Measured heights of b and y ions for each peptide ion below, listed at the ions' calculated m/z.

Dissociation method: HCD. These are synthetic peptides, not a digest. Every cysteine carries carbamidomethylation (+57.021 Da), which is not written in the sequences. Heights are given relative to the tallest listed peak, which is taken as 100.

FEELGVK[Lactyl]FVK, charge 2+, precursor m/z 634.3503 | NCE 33
147.1128   21 <y1>
246.1812   12 <y2>
277.1183   100 <b2>
346.7207   1 <y5(2+)>
375.2314   1 <y6(2+)>
393.2496   32 <y3>
406.1609   38 <b3>
431.7735   2 <y7(2+)>
519.2449   2 <b4>
576.2664   1 <b5>
593.3657   42 <y4>
692.4341   10 <y5>
749.4556   81 <y6>
862.5397   45 <y7>
875.4509   2 <b7>
991.5823   62 <y8>
1120.6249   16 <y9>

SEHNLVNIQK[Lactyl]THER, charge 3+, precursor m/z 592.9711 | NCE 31
175.1190   42 <y1>
217.0819   8 <b2>
271.6377   14 <y4(2+)>
291.1375   2 <b5(2+)>
304.1616   20 <y2>
340.6718   10 <b6(2+)>
354.1408   39 <b3>
371.6957   15 <y5(2+)>
397.6932   12 <b7(2+)>
435.7250   18 <y6(2+)>
441.2205   51 <y3>
454.2352   8 <b8(2+)>
468.1837   28 <b4>
492.2671   21 <y7(2+)>
542.2681   100 <y4>
549.2885   17 <y8(2+)>
581.2678   44 <b5>
598.8228   22 <y9(2+)>
618.3226   3 <b10(2+)>
655.3647   20 <y10(2+)>
668.8464   2 <b11(2+)>
680.3362   40 <b6>
712.3862   17 <y11(2+)>
737.3759   1 <b12(2+)>
742.3842   89 <y5>
780.9157   11 <y12(2+)>
794.3792   56 <b7>
801.8972   1 <b13(2+)>
870.4428   60 <y6>
907.4632   14 <b8>
983.5269   13 <y7>
1035.5217   7 <b9>
1097.5698   26 <y8>
1196.6382   4 <y9>
1235.6378   2 <b10>
1309.7223   2 <y10>
1336.6855   1 <b11>
1423.7653   1 <y11>

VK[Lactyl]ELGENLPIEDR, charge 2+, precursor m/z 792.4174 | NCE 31
175.1190   56 <y1>
290.1459   100 <y2>
300.1918   93 <b2>
419.1885   16 <y3>
421.7163   6 <b7(2+)>
429.2344   79 <b3>
478.2584   2 <b8(2+)>
493.2511   2 <y8(2+)>
532.2725   7 <y4>
542.3184   2 <b4>
578.3038   2 <y10(2+)>
599.3399   3 <b5>
629.3253   87 <y5>
705.3616   1 <b12(2+)>
728.3825   14 <b6>
742.4094   13 <y6>
742.8832   2 <y12(2+)>
842.4254   5 <b7>
856.4523   11 <y7>
955.5095   15 <b8>
1042.5164   62 <y9>
1052.5623   4 <b9>
1155.6005   53 <y10>
1284.6431   77 <y11>

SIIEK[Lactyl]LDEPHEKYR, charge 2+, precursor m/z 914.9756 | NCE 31
175.1190   40 <y1>
201.1234   5 <b2>
314.2074   87 <b3>
443.2500   23 <b4>
466.2773   9 <y3>
595.3198   3 <y4>
643.3661   28 <b5>
758.3755   43 <y11(2+)>
829.4315   15 <y6>
871.4596   100 <y13(2+)>
1186.5851   59 <y9>
1515.7438   84 <y11>
1628.8279   7 <y12>

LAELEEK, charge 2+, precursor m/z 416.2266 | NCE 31
147.1128   33 <y1>
185.1284   54 <b2>
259.6447   2 <y4(2+)>
276.1554   29 <y2>
314.1711   11 <b3>
324.1660   2 <y5(2+)>
359.6845   1 <y6(2+)>
405.1980   11 <y3>
427.2551   2 <b4>
518.2820   30 <y4>
556.2977   1 <b5>
647.3246   75 <y5>
685.3403   1 <b6>
718.3618   100 <y6>

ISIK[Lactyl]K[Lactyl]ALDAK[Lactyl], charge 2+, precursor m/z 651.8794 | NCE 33
201.1234   6 <b2>
314.2074   23 <b3>
357.7234   3 <b5(2+)>
393.2420   1 <b6(2+)>
405.1980   19 <y3>
449.7840   1 <b7(2+)>
495.2793   11 <y7(2+)>
514.3235   47 <b4>
518.2820   20 <y4>
551.8214   4 <y8(2+)>
589.3192   41 <y5>
714.4396   7 <b5>
785.4767   15 <b6>
789.4352   57 <y6>
898.5608   4 <b7>
989.5513   100 <y7>
1084.6249   2 <b9>
1102.6354   33 <y8>

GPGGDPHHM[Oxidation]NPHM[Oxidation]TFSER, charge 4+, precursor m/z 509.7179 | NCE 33
155.0815   60 <b2>
175.1190   32 <y1>
212.1030   25 <b3>
384.1514   26 <b5>
462.2056   26 <y7(2+)>
510.7320   31 <y8(2+)>
538.2620   26 <y4>
551.5734   100 <y13(3+)>
627.9301   58 <y16(3+)>
639.3097   58 <y5>
709.8007   25 <y11(2+)>
778.3301   20 <y12(2+)>
786.3451   28 <y6>
1020.4567   23 <y8>

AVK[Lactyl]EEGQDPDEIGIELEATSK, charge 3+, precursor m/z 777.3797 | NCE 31
147.1128   22 <y1>
171.1128   42 <b2>
234.1448   30 <y2>
315.1607   23 <b5(2+)>
335.1925   8 <y3>
371.2289   38 <b3>
406.2296   22 <y4>
465.2142   1 <b8(2+)>
500.2715   25 <b4>
535.2722   20 <y5>
571.2540   3 <b10(2+)>
595.3192   2 <y11(2+)>
635.7753   12 <b11(2+)>
648.3563   42 <y6>
652.8326   6 <y12(2+)>
686.3356   6 <b6>
720.8281   13 <b13(2+)>
758.8725   2 <y14(2+)>
814.3941   14 <b7>
890.4829   11 <y8>
929.4211   34 <b8>
947.5044   100 <y9>
1060.5885   18 <y10>
1141.5007   16 <b10>
1270.5433   9 <b11>
1304.6580   7 <y12>
1516.7377   2 <y14>

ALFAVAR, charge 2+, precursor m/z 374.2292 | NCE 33
175.1190   65 <y1>
185.1284   19 <b2>
246.1561   17 <y2>
332.1969   3 <b3>
345.2245   32 <y3>
416.2616   69 <y4>
563.3300   100 <y5>

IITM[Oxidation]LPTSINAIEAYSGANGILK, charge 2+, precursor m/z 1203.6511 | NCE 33
147.1128   11 <y1>
227.1754   28 <b2>
260.1969   12 <y2>
328.2231   45 <b3>
430.3024   16 <y4>
475.2585   100 <b4>
544.3453   11 <y5>
588.3425   24 <b5>
615.3824   10 <y6>
672.4039   29 <y7>
759.4359   43 <y8>
909.9835   13 <y18(2+)>
922.4993   41 <y9>
993.5364   51 <y10>
1122.5790   62 <y11>
1235.6631   33 <y12>
1306.7002   24 <y13>
1420.7430   52 <y14>
1533.8271   16 <y15>
1620.8591   13 <y16>
1818.9596   99 <y18>

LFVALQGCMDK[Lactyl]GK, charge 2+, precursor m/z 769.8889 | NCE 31
147.1128   17 <y1>
204.1343   17 <y2>
261.1598   100 <b2>
360.2282   58 <b3>
404.2504   33 <y3>
431.2653   33 <b4>
519.2773   15 <y4>
544.3494   6 <b5>
554.7599   2 <y9(2+)>
639.8127   1 <y11(2+)>
650.3178   12 <y5>
668.3254   1 <b11(2+)>
672.4079   1 <b6>
696.8361   1 <b12(2+)>
867.3699   17 <y7>
889.4600   1 <b8>
995.4285   9 <y8>
1108.5126   1 <y9>
1335.6436   18 <b11>

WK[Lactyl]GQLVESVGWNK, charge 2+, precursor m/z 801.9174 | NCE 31
147.1128   77 <y1>
261.1557   28 <y2>
387.2027   52 <b2>
410.2034   6 <y7(2+)>
444.2242   31 <b3>
447.2350   18 <y3>
504.2565   55 <y4>
516.2797   3 <y9(2+)>
572.2827   4 <b4>
603.3250   9 <y5>
690.3569   17 <y6>
708.8777   2 <y12(2+)>
784.4352   100 <b6>
819.3995   46 <y7>
918.4680   37 <y8>
1031.5520   18 <y9>
1216.6321   70 <y11>
1342.6790   1 <b11>
1416.7482   8 <y12>
1456.7219   1 <b12>